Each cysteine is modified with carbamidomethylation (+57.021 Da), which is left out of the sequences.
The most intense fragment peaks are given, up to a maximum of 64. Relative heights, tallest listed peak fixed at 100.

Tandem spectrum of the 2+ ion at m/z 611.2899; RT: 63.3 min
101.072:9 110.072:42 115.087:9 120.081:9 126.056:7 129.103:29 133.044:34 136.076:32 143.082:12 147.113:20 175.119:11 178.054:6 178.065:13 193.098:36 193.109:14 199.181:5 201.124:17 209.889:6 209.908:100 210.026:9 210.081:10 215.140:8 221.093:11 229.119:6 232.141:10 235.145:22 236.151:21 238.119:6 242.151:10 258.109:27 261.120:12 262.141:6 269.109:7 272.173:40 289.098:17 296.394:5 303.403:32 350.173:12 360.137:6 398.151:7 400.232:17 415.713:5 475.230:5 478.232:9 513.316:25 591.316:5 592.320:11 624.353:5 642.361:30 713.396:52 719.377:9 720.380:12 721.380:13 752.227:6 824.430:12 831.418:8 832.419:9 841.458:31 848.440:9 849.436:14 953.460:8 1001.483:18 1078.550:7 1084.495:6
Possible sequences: {"GYCQAELQPR": "99%"}
Modifications: only the fixed ones; Molecular formula: C51H80N16O17S; Theoretical neutral mass: 1220.5608 Da; Precursor error: +3.6 ppm; Share of listed intensity explained: 36%; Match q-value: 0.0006; Species: Drosophila melanogaster; Residues the ladder does not order: G1-Y2
Matched peaks: imm(Q) = 101.072 | imm(C(cam)) = 133.044 | imm(Y) = 136.076 | y1 = 175.119 | a2 = 193.098 | b2 = 221.093 | y2 = 272.173 | int(CQA) = 360.137 | y3 = 400.232 | y4 = 513.316 | y5-H2O = 624.353 | y5 = 642.361 | y6 = 713.396 | y7-NH3 = 824.430 | y7 = 841.458 | y8 = 1001.483

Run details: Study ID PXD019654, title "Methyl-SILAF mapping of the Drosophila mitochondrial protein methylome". The sample under study is from Drosophila melanogaster. Peptides were produced with trypsin as the protease. MS/MS fragmentation: HCD.